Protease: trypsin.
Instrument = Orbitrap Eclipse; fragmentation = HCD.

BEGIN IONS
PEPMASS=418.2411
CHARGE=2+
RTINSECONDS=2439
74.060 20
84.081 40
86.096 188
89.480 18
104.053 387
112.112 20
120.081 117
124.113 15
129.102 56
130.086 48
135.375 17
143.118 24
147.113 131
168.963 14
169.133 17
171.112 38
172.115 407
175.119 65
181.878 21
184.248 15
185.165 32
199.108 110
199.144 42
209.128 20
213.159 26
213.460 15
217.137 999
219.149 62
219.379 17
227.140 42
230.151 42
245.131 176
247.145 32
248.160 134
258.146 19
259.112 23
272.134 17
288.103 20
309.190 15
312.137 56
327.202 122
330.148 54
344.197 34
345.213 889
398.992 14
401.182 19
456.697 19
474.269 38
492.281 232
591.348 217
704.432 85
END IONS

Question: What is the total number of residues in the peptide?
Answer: It has 7 residues.

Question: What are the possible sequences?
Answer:
  MIVFPTK | 99%

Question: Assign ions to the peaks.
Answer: 147.113: y1 | 248.160: y2 | 345.213: y3 | 492.281: y4 | 591.348: y5 | 704.432: y6 | 245.131: b2 | 344.197: b3 | 129.102: y1-18 | 130.086: y1-17 | 230.151: y2-18 | 327.202: y3-18 | 474.269: y4-18 | 217.137: a2 | 171.112: internal-PT-28 | 185.165: internal-IV-28 | 199.108: internal-PT | 213.159: internal-IV | 219.149: internal-VF-28 | 247.145: internal-VF | 74.060: immonium T | 84.081: immonium K-17 | 86.096: immonium L/I | 104.053: immonium M | 120.081: immonium F

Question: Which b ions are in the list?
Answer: b2 and b3.